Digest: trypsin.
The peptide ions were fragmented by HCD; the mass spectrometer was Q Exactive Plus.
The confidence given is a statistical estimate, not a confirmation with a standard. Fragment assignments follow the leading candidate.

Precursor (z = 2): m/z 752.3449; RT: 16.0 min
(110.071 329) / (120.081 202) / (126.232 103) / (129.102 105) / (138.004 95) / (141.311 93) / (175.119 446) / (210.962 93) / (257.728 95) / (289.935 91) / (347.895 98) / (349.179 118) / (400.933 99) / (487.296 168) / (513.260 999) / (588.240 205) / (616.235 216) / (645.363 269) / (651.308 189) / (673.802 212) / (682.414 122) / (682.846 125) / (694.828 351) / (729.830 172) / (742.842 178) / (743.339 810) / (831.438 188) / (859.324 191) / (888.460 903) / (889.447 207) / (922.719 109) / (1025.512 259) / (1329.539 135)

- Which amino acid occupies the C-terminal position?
  The residue is arginine (R).

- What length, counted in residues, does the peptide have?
  Number of residues: 14.

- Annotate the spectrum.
  * 110.07 = immonium H
* 120.08 = immonium F
* 175.12 = y1
* 487.30 = y4
* 513.26 = y10²⁺
* 588.24 = a5
* 616.24 = b5
* 645.36 = y6
* 651.31 = y12²⁺
* 694.83 = y13²⁺
* 743.34 = p-H2O²⁺
* 831.44 = y8
* 859.32 = b8
* 888.46 = y9
* 1025.51 = y10

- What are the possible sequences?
  DSFEHGGEGTPSKR (almost certain)

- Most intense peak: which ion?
  At m/z 513.260: y10²⁺, corresponding to the last 10 residues (HGGEGTPSKR), charge 2+.

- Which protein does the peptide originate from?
  ABC transporter domain-containing protein (AXG93_473s1180, A0A176W2H0), residues 892 to 905.

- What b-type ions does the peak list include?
  b5 and b8.